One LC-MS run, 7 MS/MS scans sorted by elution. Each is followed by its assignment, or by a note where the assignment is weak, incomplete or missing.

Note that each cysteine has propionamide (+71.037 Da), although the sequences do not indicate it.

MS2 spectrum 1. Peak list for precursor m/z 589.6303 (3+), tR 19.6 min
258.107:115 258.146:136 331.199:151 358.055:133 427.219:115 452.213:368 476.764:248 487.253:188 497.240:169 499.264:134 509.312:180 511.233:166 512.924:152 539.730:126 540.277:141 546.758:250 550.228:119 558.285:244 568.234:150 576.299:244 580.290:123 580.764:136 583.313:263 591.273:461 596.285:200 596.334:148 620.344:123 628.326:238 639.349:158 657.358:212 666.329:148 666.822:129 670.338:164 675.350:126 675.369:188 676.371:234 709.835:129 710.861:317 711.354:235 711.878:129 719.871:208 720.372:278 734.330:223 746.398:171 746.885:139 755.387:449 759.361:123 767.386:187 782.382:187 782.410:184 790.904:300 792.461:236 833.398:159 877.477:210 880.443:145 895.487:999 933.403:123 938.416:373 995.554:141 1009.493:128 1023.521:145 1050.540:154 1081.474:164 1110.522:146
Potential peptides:
1. GEAAAERPGE[-18.0106]AAVASSPSK (0.20)
2. GEAAAE[-18.0106]RPGEAAVASSPSK (0.15)
The fragments leave the site open.
Interpreted peaks for the first candidate:
258.107 115 b3
258.146 136 internal VAS
331.199 151 y3
358.055 133 unknown
427.219 115 unknown
452.213 368 unknown
476.764 248 unknown
487.253 188 y5-H2O
497.240 169 unknown
499.264 134 unknown
509.312 180 unknown
511.233 166 b11^2
512.924 152 unknown
539.730 126 unknown
540.277 141 unknown
546.758 250 b12^2
550.228 119 unknown
558.285 244 y6-H2O
568.234 150 unknown
576.299 244 y6
580.290 123 unknown
580.764 136 unknown
583.313 263 unknown
591.273 461 unknown
596.285 200 b13^2
596.334 148 unknown
620.344 123 unknown
628.326 238 unknown
639.349 158 unknown
657.358 212 y7-H2O
666.329 148 b15-H2O^2
666.822 129 b15-NH3^2
670.338 164 unknown
675.350 126 y14-H2O^2
675.369 188 y7
676.371 234 unknown
709.835 129 b16-H2O^2
710.861 317 y15-H2O^2
711.354 235 y15-NH3^2
711.878 129 unknown
719.871 208 y15^2
720.372 278 y15^2 isotope
734.330 223 unknown
746.398 171 y8
746.885 139 y16-NH3^2
755.387 449 y16^2
759.361 123 unknown
767.386 187 unknown
782.382 187 b8
782.410 184 unknown
790.904 300 y17^2
792.461 236 unknown
833.398 159 unknown
877.477 210 unknown
880.443 145 unknown
895.487 999 unknown
933.403 123 b10-NH3
938.416 373 unknown
995.554 141 unknown
1009.493 128 unknown
1023.521 145 unknown
1050.540 154 unknown
1081.474 164 unknown
1110.522 146 unknown

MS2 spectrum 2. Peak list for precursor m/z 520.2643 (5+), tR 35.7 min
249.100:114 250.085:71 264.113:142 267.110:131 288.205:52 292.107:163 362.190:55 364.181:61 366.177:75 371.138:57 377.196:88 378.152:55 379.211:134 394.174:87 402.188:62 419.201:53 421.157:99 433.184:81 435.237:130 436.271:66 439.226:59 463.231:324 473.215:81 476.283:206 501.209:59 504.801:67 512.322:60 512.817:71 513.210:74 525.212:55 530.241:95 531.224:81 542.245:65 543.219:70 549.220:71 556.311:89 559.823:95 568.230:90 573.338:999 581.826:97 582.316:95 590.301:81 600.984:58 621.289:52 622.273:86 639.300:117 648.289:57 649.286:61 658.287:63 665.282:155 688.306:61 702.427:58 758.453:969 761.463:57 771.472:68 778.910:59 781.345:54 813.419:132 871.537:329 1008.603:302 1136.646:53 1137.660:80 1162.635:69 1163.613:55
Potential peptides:
1. AM[+15.9949]NPVEHPFGGGNHQHIGKPSTIR (0.70)
2. AMNP[+15.9949]VEHPFGGGNHQHIGKPSTIR (0.15)
The fragments leave the site open.
Interpreted peaks for the first candidate:
249.100 114 internal EH-H2O
250.085 71 unknown
264.113 142 unknown
267.110 131 internal EH
288.205 52 y2
292.107 163 unknown
362.190 55 unknown
364.181 61 unknown
366.177 75 b4-CH4SO
371.138 57 unknown
377.196 88 unknown
378.152 55 unknown
379.211 134 internal QHI
394.174 87 unknown
402.188 62 unknown
419.201 53 unknown
421.157 99 unknown
433.184 81 unknown
435.237 130 unknown
436.271 66 y8^2
439.226 59 unknown
463.231 324 internal PVEH
473.215 81 unknown
476.283 206 y4
501.209 59 unknown
504.801 67 y9^2
512.322 60 unknown
512.817 71 unknown
513.210 74 unknown
525.212 55 unknown
530.241 95 unknown
531.224 81 unknown
542.245 65 unknown
543.219 70 unknown
549.220 71 unknown
556.311 89 y5-NH3
559.823 95 y10-H2O^2
568.230 90 unknown
573.338 999 y5
581.826 97 unknown
582.316 95 unknown
590.301 81 unknown
600.984 58 unknown
621.289 52 unknown
622.273 86 unknown
639.300 117 unknown
648.289 57 unknown
649.286 61 unknown
658.287 63 b6
665.282 155 unknown
688.306 61 unknown
702.427 58 unknown
758.453 969 y7
761.463 57 unknown
771.472 68 unknown
778.910 59 unknown
781.345 54 unknown
813.419 132 unknown
871.537 329 y8
1008.603 302 y9
1136.646 53 y10
1137.660 80 unknown
1162.635 69 unknown
1163.613 55 unknown

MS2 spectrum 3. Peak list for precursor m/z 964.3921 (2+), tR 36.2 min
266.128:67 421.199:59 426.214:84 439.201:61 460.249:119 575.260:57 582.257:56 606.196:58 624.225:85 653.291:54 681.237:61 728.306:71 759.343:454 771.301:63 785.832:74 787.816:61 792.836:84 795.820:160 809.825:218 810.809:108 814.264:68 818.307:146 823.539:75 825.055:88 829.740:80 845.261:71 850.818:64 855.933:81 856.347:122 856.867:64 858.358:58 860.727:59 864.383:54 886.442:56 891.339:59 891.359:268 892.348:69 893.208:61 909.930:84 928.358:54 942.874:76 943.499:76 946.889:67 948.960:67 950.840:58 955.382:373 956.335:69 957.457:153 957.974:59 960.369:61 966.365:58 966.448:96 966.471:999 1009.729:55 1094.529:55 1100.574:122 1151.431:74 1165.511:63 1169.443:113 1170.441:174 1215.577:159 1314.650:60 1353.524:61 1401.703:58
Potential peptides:
1. TDEYDGHSTYPSHQYQ (0.99)
Calculated mass: 1926.7656 Da
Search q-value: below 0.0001
Residues whose order the peaks leave open: T1-D2, E3-G6, S8-Y10, P11-S12, H13-Q14
Interpreted peaks:
266.128 67 unknown
421.199 59 unknown
426.214 84 unknown
439.201 61 unknown
460.249 119 unknown
575.260 57 y4
582.257 56 unknown
606.196 58 unknown
624.225 85 unknown
653.291 54 unknown
681.237 61 b6
728.306 71 unknown
759.343 454 y6
771.301 63 unknown
785.832 74 unknown
787.816 61 unknown
792.836 84 unknown
795.820 160 unknown
809.825 218 b14^2
810.809 108 unknown
814.264 68 unknown
818.307 146 b7
823.539 75 unknown
825.055 88 unknown
829.740 80 unknown
845.261 71 unknown
850.818 64 unknown
855.933 81 unknown
856.347 122 y14^2
856.867 64 unknown
858.358 58 unknown
860.727 59 unknown
864.383 54 unknown
886.442 56 unknown
891.339 59 unknown
891.359 268 b15^2
892.348 69 unknown
893.208 61 unknown
909.930 84 unknown
928.358 54 unknown
942.874 76 unknown
943.499 76 unknown
946.889 67 unknown
948.960 67 unknown
950.840 58 unknown
955.382 373 precursor-H2O^2
956.335 69 unknown
957.457 153 unknown
957.974 59 unknown
960.369 61 unknown
966.365 58 unknown
966.448 96 unknown
966.471 999 unknown
1009.729 55 unknown
1094.529 55 unknown
1100.574 122 unknown
1151.431 74 b10-H2O
1165.511 63 unknown
1169.443 113 b10
1170.441 174 unknown
1215.577 159 unknown
1314.650 60 unknown
1353.524 61 b12
1401.703 58 unknown

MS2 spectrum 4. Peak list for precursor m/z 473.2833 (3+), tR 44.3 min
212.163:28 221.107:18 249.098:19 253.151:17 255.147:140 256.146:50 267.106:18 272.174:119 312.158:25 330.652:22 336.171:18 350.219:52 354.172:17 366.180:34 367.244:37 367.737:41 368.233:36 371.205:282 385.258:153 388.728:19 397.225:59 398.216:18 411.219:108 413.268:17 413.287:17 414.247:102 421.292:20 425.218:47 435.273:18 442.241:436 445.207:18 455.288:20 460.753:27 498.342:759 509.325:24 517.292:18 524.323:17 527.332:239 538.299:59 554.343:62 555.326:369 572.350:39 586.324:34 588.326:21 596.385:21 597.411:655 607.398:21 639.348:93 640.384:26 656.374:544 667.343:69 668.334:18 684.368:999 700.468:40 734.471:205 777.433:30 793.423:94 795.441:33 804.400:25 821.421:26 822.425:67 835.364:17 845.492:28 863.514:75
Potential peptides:
1. RVN[+0.9840]AIEHVIIPR (0.90)
Calculated mass: 1416.8201 Da
Residues whose order the peaks leave open: R1-N3, P11-R12
Interpreted peaks:
212.163 28 unknown
221.107 18 unknown
249.098 19 unknown
253.151 17 unknown
255.147 140 y2-NH3
256.146 50 unknown
267.106 18 unknown
272.174 119 y2
312.158 25 unknown
330.652 22 unknown
336.171 18 unknown
350.219 52 internal HVI
354.172 17 unknown
366.180 34 internal EHV
367.244 37 y3-H2O
367.737 41 y6^2
368.233 36 y3-NH3
371.205 282 b3
385.258 153 y3
388.728 19 unknown
397.225 59 unknown
398.216 18 unknown
411.219 108 b7^2
413.268 17 unknown
413.287 17 unknown
414.247 102 a4
421.292 20 unknown
425.218 47 b4-NH3
435.273 18 unknown
442.241 436 b4
445.207 18 unknown
455.288 20 unknown
460.753 27 b8^2
498.342 759 y4
509.325 24 unknown
517.292 18 b9^2
524.323 17 y9^2
527.332 239 a5
538.299 59 b5-NH3
554.343 62 unknown
555.326 369 b5
572.350 39 unknown
586.324 34 unknown
588.326 21 unknown
596.385 21 unknown
597.411 655 y5
607.398 21 unknown
639.348 93 unknown
640.384 26 unknown
656.374 544 a6
667.343 69 b6-NH3
668.334 18 unknown
684.368 999 b6
700.468 40 unknown
734.471 205 y6
777.433 30 unknown
793.423 94 unknown
795.441 33 unknown
804.400 25 b7-NH3
821.421 26 unknown
822.425 67 unknown
835.364 17 unknown
845.492 28 unknown
863.514 75 y7

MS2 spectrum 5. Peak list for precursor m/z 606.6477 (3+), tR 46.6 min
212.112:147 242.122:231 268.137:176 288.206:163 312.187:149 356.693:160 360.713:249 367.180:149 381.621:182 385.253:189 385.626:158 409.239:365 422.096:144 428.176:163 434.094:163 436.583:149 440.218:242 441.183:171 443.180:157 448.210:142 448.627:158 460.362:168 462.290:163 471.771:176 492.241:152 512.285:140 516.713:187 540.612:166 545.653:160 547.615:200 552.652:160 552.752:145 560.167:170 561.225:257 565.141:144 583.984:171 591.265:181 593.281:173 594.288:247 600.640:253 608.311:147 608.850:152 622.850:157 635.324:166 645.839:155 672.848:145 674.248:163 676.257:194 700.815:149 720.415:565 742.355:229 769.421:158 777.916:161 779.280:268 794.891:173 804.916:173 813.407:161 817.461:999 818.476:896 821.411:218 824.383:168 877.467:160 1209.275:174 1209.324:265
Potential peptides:
1. AAS[-18.0106]DIAM[+15.9949]TELPPTHPIR (0.10)
2. AASDIAM[+15.9949]T[-18.0106]ELPPTHPIR (0.10)
3. AASD[-18.0106]IAM[+15.9949]TELPPTHPIR (0.10)
4. AASDIAM[+15.9949]TE[-18.0106]LPPTHPIR (0.05)
The fragments leave the site open.
Interpreted peaks for the first candidate:
212.112 147 unknown
242.122 231 unknown
268.137 176 unknown
288.206 163 y2
312.187 149 y5^2
356.693 160 unknown
360.713 249 y6^2
367.180 149 unknown
381.621 182 unknown
385.253 189 y3
385.626 158 unknown
409.239 365 y7^2
422.096 144 unknown
428.176 163 unknown
434.094 163 unknown
436.583 149 unknown
440.218 242 b5
441.183 171 unknown
443.180 157 unknown
448.210 142 unknown
448.627 158 unknown
460.362 168 unknown
462.290 163 unknown
471.771 176 unknown
492.241 152 unknown
512.285 140 unknown
516.713 187 unknown
540.612 166 unknown
545.653 160 unknown
547.615 200 unknown
552.652 160 unknown
552.752 145 unknown
560.167 170 unknown
561.225 257 unknown
565.141 144 unknown
583.984 171 unknown
591.265 181 unknown
593.281 173 unknown
594.288 247 b7-CH4SO
600.640 253 precursor-H2O^3
608.311 147 unknown
608.850 152 unknown
622.850 157 unknown
635.324 166 unknown
645.839 155 y11-NH3^2
672.848 145 unknown
674.248 163 unknown
676.257 194 unknown
700.815 149 unknown
720.415 565 y6
742.355 229 unknown
769.421 158 unknown
777.916 161 unknown
779.280 268 unknown
794.891 173 unknown
804.916 173 unknown
813.407 161 b16-H2O^2
817.461 999 y7
818.476 896 unknown
821.411 218 unknown
824.383 168 b9-CH4SO
877.467 160 unknown
1209.275 174 unknown
1209.324 265 unknown

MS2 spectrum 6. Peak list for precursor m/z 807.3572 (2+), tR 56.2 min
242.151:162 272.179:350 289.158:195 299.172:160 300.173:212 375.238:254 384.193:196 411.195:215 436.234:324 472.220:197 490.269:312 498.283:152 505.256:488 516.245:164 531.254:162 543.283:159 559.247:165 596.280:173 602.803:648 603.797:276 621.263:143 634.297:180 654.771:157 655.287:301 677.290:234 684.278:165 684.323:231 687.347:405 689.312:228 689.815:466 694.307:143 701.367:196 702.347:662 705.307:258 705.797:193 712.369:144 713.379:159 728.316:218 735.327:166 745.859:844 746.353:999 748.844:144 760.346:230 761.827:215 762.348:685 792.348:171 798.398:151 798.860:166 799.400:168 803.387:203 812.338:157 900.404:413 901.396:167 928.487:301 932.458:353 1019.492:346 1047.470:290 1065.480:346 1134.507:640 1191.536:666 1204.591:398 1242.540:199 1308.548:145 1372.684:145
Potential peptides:
1. GTFCSFD[-18.0106]TPDDSIR (0.85)
Calculated mass: 1612.6828 Da
Residues whose order the peaks leave open: G1-T2, P9-D10, S12-R14
Interpreted peaks:
242.151 162 unknown
272.179 350 unknown
289.158 195 unknown
299.172 160 unknown
300.173 212 unknown
375.238 254 y3
384.193 196 unknown
411.195 215 unknown
436.234 324 unknown
472.220 197 unknown
490.269 312 y4
498.283 152 unknown
505.256 488 unknown
516.245 164 unknown
531.254 162 unknown
543.283 159 unknown
559.247 165 y10-NH3^2
596.280 173 unknown
602.803 648 unknown
603.797 276 unknown
621.263 143 unknown
634.297 180 unknown
654.771 157 y11^2
655.287 301 unknown
677.290 234 unknown
684.278 165 unknown
684.323 231 y6-H2O
687.347 405 unknown
689.312 228 unknown
689.815 466 unknown
694.307 143 unknown
701.367 196 unknown
702.347 662 y6
705.307 258 unknown
705.797 193 unknown
712.369 144 unknown
713.379 159 unknown
728.316 218 y12^2
735.327 166 unknown
745.859 844 unknown
746.353 999 unknown
748.844 144 unknown
760.346 230 unknown
761.827 215 unknown
762.348 685 unknown
792.348 171 unknown
798.398 151 unknown
798.860 166 unknown
799.400 168 unknown
803.387 203 y7
812.338 157 unknown
900.404 413 y8
901.396 167 unknown
928.487 301 unknown
932.458 353 unknown
1019.492 346 unknown
1047.470 290 y9
1065.480 346 unknown
1134.507 640 y10
1191.536 666 unknown
1204.591 398 unknown
1242.540 199 unknown
1308.548 145 y11
1372.684 145 unknown

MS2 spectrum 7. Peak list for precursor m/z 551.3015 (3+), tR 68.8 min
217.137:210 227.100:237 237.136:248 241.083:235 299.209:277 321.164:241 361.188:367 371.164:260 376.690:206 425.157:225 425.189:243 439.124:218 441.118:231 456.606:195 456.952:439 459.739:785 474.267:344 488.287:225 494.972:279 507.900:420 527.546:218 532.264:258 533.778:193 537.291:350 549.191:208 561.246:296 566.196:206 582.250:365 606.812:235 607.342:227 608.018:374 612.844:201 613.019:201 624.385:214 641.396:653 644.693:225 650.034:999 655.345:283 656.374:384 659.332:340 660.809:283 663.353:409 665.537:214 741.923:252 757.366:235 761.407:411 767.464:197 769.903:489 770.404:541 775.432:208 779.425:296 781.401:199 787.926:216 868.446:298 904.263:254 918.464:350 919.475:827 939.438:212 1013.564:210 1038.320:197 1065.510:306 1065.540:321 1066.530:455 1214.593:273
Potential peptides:
1. IGGVIFFHETLYQK (0.90)
Calculated mass: 1650.8770 Da
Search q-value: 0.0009
Residues whose order the peaks leave open: G2-V4, E9-K14
Interpreted peaks:
217.137 210 unknown
227.100 237 unknown
237.136 248 unknown
241.083 235 unknown
299.209 277 unknown
321.164 241 unknown
361.188 367 unknown
371.164 260 unknown
376.690 206 unknown
425.157 225 unknown
425.189 243 unknown
439.124 218 unknown
441.118 231 unknown
456.606 195 unknown
456.952 439 unknown
459.739 785 y7^2
474.267 344 unknown
488.287 225 unknown
494.972 279 unknown
507.900 420 unknown
527.546 218 unknown
532.264 258 unknown
533.778 193 unknown
537.291 350 unknown
549.191 208 unknown
561.246 296 unknown
566.196 206 unknown
582.250 365 unknown
606.812 235 y9^2
607.342 227 unknown
608.018 374 unknown
612.844 201 unknown
613.019 201 unknown
624.385 214 unknown
641.396 653 unknown
644.693 225 unknown
650.034 999 unknown
655.345 283 unknown
656.374 384 unknown
659.332 340 unknown
660.809 283 unknown
663.353 409 y10^2
665.537 214 unknown
741.923 252 unknown
757.366 235 unknown
761.407 411 unknown
767.464 197 unknown
769.903 489 y13^2
770.404 541 y13^2 isotope
775.432 208 unknown
779.425 296 unknown
781.401 199 y6
787.926 216 unknown
868.446 298 unknown
904.263 254 unknown
918.464 350 y7
919.475 827 unknown
939.438 212 unknown
1013.564 210 unknown
1038.320 197 unknown
1065.510 306 unknown
1065.540 321 y8
1066.530 455 unknown
1214.593 273 unknown

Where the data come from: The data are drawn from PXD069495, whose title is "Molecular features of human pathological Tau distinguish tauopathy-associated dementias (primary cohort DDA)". The biological material was derived from Homo sapiens. Conditions of this sample: material: cerebral cortex; clinical group: chronic traumatic encephalopathy; extract: sarkosyl-insoluble fraction. Proteolysis: trypsin. Instrument | timsTOF Pro.